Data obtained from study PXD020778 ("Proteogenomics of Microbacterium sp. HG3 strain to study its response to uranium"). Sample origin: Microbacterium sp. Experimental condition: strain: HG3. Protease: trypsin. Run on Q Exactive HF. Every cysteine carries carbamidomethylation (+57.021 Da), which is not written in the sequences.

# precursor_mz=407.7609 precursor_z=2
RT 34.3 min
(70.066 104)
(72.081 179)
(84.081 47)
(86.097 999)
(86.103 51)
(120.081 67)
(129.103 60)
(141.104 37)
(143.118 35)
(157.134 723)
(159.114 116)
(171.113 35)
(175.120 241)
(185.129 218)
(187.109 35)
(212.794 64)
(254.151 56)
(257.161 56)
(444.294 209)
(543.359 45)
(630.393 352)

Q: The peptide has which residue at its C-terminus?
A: R (arginine).

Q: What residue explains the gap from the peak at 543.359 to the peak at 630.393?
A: The gap comes to 87.034. The residue that fits is serine (S), residue mass 87.032.

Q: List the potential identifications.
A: ALSVAVVR
Assignment confidence: very strong
Not ruled out: none found

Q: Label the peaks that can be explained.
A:
mz,ion
72.081,imm V
86.097,imm L/I
143.118,VA-CO internal
157.134,a2
159.114,SV-CO internal
171.113,VA internal
175.120,y1
185.129,b2
187.109,SV internal
254.151,b3-H2O
257.161,y2-NH3
444.294,y4
543.359,y5
630.393,y6

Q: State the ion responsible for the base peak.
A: The peak at m/z 86.097 is imm L/I: the immonium ion of leucine or isoleucine.

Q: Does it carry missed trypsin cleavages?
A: None were missed.

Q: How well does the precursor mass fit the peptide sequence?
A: That is an error of 0.0 ppm, since the calculated m/z is 407.7609.

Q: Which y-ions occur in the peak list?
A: y1, y4, y5 and y6.